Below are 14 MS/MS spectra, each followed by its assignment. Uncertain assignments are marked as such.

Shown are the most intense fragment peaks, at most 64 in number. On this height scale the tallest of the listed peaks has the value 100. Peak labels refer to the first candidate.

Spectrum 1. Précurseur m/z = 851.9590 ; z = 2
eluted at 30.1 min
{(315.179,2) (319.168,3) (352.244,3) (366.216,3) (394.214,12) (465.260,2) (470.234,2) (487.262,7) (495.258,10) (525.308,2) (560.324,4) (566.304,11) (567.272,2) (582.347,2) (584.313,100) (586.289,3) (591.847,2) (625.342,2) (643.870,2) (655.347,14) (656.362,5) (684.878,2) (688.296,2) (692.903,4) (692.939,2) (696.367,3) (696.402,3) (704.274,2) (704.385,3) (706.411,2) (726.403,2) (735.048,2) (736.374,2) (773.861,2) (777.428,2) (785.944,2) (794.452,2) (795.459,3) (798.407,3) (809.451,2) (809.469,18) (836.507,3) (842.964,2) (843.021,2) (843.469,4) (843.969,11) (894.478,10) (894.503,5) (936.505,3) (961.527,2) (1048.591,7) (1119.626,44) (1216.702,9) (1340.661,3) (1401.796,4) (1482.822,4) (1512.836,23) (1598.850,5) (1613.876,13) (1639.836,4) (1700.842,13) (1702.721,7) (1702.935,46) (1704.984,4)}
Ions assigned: y3 319.17; b4-18 352.24; int PPAQ 394.21; y5-17 470.23; y5 487.26; int PPAQT 495.26; b13^2 560.32; y6-18 566.30; y6-17 567.27; y6 584.31; y7 655.35; b16^2 692.90; b8 696.37; b9 809.45; parent-18^2 842.96; parent-17^2 843.47; y10 894.48; b12 1048.59; b13 1119.63; b14 1216.70; b17 1512.84; b18 1613.88; parent 1702.94
Interpretation: LAKGPGGDIPAAAPPAQTA (good, 90%)
PTMs: none | Explained intensity: 69% | Bond coverage: 8 of 18 | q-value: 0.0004 | Taxon: Arabidopsis thaliana | Precursor neutral mass: 1701.903 Da | Cleavage: one end was not made by the enzyme | Order taken from the database: L1-D8, P10-A12, P15-A16

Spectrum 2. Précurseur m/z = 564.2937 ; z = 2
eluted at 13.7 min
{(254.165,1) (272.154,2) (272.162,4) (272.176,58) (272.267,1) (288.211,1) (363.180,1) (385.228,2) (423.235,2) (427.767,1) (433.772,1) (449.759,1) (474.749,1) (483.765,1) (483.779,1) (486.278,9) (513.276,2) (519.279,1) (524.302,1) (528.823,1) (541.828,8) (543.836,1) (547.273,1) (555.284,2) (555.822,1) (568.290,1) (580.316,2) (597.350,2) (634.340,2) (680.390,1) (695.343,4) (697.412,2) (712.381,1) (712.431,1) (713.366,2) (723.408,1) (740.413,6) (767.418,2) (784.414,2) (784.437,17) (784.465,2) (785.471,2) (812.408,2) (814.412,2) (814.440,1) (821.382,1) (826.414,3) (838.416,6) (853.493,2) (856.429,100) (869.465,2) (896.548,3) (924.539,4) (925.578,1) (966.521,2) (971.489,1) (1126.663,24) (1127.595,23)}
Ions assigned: no assignments
Interpretation: unknown
Precursor neutral mass: 1126.573 Da

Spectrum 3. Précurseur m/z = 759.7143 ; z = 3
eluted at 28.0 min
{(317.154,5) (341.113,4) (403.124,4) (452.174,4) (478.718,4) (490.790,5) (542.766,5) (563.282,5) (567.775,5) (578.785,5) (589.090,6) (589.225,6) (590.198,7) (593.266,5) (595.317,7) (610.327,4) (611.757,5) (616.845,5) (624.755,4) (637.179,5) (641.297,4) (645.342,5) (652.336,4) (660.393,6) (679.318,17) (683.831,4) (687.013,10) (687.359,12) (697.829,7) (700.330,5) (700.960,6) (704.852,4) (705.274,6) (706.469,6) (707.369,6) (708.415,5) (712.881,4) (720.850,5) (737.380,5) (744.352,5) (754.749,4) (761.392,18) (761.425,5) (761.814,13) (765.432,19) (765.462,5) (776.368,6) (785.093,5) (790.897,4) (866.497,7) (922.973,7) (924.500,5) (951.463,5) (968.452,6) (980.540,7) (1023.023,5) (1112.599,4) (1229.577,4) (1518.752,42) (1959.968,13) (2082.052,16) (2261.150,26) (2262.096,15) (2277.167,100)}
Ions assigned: y4 652.34; y16^3 687.01; b12-17^2 697.83; y5 765.43; y14^2 922.97; y15 1959.97
Interpretation: FAVDEHNKNENLTLEYK[Carbamidomethyl]R (speculative, 20%); alternatively FAVDEHNKNENLTLE[Carbamidomethyl]YKR (speculative, 10%)
The site of the modification is ambiguous.
Precursor neutral mass: 2276.121 Da

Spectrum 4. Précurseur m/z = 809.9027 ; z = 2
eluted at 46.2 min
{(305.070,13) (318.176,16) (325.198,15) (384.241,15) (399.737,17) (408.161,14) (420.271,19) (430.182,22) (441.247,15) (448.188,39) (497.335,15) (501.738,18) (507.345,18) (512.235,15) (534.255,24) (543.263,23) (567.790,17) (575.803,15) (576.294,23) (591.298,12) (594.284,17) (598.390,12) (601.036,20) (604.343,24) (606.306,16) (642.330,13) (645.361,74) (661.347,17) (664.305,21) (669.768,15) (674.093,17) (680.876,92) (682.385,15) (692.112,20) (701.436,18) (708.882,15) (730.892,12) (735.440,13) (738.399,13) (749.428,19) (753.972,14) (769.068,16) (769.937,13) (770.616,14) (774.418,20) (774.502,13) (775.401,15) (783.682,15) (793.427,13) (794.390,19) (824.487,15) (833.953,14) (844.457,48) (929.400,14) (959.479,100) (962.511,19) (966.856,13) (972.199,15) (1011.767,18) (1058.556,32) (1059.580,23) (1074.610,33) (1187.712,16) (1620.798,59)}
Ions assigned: b4-18 430.18; b4 448.19; b5-18 543.26; b6-18 642.33; y8 844.46; y9 959.48; y10 1058.56
Interpretation: SC[Carbamidomethyl]LSIVDPGDSDIIK (tentative, 55%)
Precursor neutral mass: 1617.791 Da

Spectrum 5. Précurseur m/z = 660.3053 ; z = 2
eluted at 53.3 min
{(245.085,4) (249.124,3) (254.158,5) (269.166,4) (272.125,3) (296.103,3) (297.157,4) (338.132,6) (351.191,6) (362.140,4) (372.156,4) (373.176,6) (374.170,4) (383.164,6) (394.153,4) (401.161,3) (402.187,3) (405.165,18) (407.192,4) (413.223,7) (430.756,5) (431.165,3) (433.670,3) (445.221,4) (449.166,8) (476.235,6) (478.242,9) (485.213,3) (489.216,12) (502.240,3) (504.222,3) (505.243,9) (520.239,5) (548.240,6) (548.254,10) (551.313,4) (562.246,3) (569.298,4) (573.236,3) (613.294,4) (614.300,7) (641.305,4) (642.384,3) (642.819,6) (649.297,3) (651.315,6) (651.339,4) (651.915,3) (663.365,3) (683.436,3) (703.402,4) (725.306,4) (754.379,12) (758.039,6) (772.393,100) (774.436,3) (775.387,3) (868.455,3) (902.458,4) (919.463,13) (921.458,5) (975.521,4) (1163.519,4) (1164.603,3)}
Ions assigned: y2 269.17; b3 272.13; a4 373.18; b4-18 383.16; b4 401.16; int PFC[Carbamidomethyl] 405.17; b5 548.24; parent-18^2 651.32; y6 772.39; y7 919.46; y9 1163.52
Interpretation: GVDEFPFC[Carbamidomethyl]VHL (good, 95%)
PTMs: carbamidomethylation on C8 | Explained intensity: 40% | Bond coverage: 5 of 10 | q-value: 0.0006 | Precursor neutral mass: 1318.596 Da | Cleavage: one end was not made by the enzyme | Order taken from the database: G1-V2, P6-V9, H10-L11

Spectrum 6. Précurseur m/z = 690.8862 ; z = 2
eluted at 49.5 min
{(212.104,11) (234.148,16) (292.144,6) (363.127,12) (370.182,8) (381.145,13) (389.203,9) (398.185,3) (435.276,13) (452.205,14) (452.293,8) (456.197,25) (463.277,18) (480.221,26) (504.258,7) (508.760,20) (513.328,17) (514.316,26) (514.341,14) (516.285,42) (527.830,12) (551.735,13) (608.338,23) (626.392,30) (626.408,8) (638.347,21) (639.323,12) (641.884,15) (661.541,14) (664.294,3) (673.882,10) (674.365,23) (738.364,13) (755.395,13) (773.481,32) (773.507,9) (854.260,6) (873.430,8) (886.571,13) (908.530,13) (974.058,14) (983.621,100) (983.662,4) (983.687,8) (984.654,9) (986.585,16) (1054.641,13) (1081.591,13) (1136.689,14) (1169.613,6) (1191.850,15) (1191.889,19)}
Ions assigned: b2 212.10; b4-17 381.15; y8-17^2 435.28; y5 513.33; y10^2 527.83; y6 626.39; b7-17 738.36; y7 773.48; y8 886.57; y9 983.62; y10 1054.64
Interpretation: NPDAPLFIPAAVR (fair, 80%)
Precursor neutral mass: 1379.758 Da

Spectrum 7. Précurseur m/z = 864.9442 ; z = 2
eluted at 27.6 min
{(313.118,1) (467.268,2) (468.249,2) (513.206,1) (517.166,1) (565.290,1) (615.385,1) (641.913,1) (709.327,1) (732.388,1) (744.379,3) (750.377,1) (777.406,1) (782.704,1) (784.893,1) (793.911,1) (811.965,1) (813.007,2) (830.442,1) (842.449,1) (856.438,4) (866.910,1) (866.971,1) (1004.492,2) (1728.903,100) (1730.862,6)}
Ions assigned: b4-18 467.27; b4-17 468.25; y13^2 744.38; parent-17^2 856.44
Interpretation: [Carbamidomethyl]-LAKDQIEAEDAEIAR (speculative, 25%); alternatively LAK[Carbamidomethyl]DQIEAEDAEIAR (speculative, 5%)
The site of the modification is ambiguous.
Precursor neutral mass: 1727.874 Da

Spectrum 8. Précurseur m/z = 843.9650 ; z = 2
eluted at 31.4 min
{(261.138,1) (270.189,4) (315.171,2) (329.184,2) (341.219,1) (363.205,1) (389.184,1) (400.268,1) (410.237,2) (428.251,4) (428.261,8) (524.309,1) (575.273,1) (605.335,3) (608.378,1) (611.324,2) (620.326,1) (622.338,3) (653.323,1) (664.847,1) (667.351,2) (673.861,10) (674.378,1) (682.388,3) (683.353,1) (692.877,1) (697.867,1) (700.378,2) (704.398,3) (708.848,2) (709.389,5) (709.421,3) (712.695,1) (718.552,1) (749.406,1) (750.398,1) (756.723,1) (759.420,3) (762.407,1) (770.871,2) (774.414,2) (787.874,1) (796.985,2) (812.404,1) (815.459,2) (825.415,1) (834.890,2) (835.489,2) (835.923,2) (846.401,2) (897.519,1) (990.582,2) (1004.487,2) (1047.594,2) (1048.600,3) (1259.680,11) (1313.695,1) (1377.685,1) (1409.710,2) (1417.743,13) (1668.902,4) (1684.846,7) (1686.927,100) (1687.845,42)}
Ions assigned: b3 270.19; b4 341.22; y3 363.21; b5-18 410.24; b5 428.25; y9^2 524.31; y5 605.34; b7-18 622.34; y12-18^2 664.85; y12^2 673.86; y13-18^2 700.38; y6 704.40; y13^2 709.39; y14-17^2 750.40; y15^2 815.46; y8 990.58; y9 1047.59; y9 13C 1048.60; y11 1259.68; y13 1417.74; parent 1686.93
Interpretation: GLVASPDGTK[Carbamidomethyl]VLETSR (tentative, 40%)
Precursor neutral mass: 1685.915 Da

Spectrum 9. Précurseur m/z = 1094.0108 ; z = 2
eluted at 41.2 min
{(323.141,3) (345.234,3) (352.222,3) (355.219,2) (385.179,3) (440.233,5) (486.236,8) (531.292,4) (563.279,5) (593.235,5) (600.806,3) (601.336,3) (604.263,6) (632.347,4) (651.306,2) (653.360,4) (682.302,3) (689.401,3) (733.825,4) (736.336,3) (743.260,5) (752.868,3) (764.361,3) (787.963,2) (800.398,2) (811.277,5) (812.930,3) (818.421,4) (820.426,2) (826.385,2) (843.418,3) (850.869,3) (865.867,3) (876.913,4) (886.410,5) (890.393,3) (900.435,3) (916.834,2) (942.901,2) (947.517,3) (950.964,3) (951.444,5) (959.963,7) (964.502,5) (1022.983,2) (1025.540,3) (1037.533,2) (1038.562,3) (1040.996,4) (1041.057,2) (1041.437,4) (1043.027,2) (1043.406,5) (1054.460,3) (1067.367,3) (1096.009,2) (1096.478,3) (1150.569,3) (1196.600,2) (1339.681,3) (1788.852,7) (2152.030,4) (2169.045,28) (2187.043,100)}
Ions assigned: y3 345.23; b5 486.24; y5 531.29; y6 632.35; y8-17 800.40; b8 826.39; y16-17^2 886.41; y9 964.50; y18^2 1022.98; y10 1150.57; y16 1788.85; parent 2187.04
Interpretation: AAQQSPENPNWFQGTADAVR (good, 90%)
PTMs: none | Explained intensity: 42% | Bond coverage: 9 of 19 | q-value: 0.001 | Precursor neutral mass: 2186.007 Da | Cleavage: one end was not made by the enzyme | Order taken from the database: P6-N8, P9-N10, F12-G14, A16-D17, A18-R20

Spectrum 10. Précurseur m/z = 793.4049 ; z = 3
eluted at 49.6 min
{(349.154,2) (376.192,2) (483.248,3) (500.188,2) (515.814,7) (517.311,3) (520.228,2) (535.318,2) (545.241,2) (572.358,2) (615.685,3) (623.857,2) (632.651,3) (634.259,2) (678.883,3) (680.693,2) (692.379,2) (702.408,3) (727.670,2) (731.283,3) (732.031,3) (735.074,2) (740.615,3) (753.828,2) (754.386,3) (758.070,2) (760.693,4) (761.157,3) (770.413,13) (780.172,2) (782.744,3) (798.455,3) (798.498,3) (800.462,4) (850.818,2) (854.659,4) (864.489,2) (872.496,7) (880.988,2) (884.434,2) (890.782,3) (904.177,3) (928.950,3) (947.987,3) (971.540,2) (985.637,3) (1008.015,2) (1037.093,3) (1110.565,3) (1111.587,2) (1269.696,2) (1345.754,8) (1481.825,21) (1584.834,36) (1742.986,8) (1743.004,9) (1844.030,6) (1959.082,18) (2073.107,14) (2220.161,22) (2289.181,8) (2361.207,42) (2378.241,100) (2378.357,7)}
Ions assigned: y9^2 515.81; y11^2 623.86; y14^2 798.46; y19^2 1110.57; y12 1345.75; y15 1742.99; y16 1844.03; y17 1959.08; y18 2073.11; y19 2220.16; y20-18 2289.18; parent 2378.24
Interpretation: ASFNDTFIHVTDLSGRETLVR (fair, 70%)
Precursor neutral mass: 2377.193 Da

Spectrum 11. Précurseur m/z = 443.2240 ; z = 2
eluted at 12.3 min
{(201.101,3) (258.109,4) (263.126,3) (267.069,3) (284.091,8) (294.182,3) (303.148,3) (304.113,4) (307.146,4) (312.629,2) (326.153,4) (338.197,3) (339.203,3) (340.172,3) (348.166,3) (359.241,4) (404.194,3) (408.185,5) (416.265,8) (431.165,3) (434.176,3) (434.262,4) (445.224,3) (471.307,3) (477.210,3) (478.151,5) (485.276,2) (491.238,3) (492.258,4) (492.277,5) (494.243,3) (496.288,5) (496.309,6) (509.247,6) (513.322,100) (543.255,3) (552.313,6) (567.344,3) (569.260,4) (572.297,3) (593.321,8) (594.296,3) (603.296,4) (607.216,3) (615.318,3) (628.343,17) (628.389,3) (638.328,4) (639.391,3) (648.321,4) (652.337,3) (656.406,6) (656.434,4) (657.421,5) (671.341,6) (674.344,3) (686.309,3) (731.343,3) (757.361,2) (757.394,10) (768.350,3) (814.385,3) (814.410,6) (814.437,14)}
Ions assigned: b3 258.11; int PGLA 339.20; y3 359.24; y4 416.27; y5-17 496.29; y5 513.32; y6 628.34; y7 757.39; y8 814.41
Interpretation: AGEDPGLAR (firm, 99%)
PTMs: none | Explained intensity: 42% | Bond coverage: 6 of 8 | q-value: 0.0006 | Taxon: Homo sapiens | Precursor neutral mass: 884.433 Da | Cleavage: one end was not made by the enzyme | Order taken from the database: L7-R9

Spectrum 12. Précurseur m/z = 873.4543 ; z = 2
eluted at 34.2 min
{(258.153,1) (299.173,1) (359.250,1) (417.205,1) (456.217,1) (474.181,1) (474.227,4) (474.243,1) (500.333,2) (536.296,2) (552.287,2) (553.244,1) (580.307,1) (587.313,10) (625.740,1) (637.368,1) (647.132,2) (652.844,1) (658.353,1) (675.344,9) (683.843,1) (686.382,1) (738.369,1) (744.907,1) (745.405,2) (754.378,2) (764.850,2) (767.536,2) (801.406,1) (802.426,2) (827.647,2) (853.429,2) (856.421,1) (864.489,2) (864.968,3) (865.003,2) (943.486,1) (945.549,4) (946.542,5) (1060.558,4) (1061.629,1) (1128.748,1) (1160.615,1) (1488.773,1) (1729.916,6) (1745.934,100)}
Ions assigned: b2 258.15; y3 359.25; b4-18 456.22; b4 474.23; b10^2 536.30; y12^2 580.31; b5 587.31; y7 675.34; b6 686.38; y15^2 744.91; y15^2 13C 745.41; b7 801.41; parent-17^2 864.97; b9 943.49; y11 1060.56; y15 1488.77; parent 1745.93
Interpretation: [Carbamidomethyl]-LSSELVDAAKGSGDAIR (tentative, 40%)
Precursor neutral mass: 1744.894 Da

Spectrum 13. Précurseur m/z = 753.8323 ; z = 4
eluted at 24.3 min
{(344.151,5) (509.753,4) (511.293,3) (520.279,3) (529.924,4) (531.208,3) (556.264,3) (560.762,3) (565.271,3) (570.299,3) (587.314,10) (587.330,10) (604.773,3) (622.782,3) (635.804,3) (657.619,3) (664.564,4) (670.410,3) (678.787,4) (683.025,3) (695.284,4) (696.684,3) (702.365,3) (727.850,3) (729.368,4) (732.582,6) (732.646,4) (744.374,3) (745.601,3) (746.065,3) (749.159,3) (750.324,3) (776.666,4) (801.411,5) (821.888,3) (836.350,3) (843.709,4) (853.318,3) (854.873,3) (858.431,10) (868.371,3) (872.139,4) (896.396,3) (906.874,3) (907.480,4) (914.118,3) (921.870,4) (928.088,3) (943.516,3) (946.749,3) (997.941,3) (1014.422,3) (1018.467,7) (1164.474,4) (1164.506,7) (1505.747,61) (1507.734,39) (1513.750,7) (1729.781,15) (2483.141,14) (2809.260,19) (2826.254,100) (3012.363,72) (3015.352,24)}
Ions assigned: b6 531.21; y5 587.31; y18^3 657.62; y13^2 750.32; y7 801.41; y8 858.43; y17^2 921.87; b28^3 946.75; b20^2 997.94; y9 1018.47; b16 1513.75; y27-17 2809.26; y27 2826.25; parent 3012.36
Interpretation: SVGN[Deamidated]GDQRGAVKGGNDGC[Carbamidomethyl]YTC[Carbamidomethyl]GDVGHFAR (good, 90%)
PTMs: deamidation on N4, carbamidomethylation on C18 and carbamidomethylation on C21 | Explained intensity: 44% | Bond coverage: 10 of 28 | Precursor neutral mass: 3011.300 Da | Order taken from the database: S1-V2, G3-D6, Q7-V11, G13-D16, G17-T20, D23-V24, G25-A28

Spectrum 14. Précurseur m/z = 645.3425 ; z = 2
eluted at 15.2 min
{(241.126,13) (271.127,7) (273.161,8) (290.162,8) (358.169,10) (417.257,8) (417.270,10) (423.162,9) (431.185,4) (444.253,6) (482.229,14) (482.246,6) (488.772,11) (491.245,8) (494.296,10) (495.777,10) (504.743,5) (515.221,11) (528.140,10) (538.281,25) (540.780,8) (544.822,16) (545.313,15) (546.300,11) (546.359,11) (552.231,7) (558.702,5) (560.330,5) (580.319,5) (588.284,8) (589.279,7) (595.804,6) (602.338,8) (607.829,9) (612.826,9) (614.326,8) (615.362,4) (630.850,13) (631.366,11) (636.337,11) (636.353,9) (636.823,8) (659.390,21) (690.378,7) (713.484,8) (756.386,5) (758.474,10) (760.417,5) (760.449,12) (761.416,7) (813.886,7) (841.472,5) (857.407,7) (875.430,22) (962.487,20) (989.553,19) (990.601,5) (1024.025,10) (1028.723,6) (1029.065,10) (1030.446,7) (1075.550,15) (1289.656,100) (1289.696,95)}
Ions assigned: b4 358.17; y4 417.26; y5 546.30; parent-18^2 636.34; parent-17^2 636.82; y6 659.39; y10 989.55
Interpretation: SNVGSSVIEKGGR (fair, 80%)
Precursor neutral mass: 1288.670 Da

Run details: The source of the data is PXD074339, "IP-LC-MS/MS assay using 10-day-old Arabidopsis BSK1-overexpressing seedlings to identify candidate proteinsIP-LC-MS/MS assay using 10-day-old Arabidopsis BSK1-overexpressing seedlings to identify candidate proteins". Sample species: Arabidopsis thaliana. Peptides were generated by digestion with trypsin. Acquired on timsTOF Pro with CID.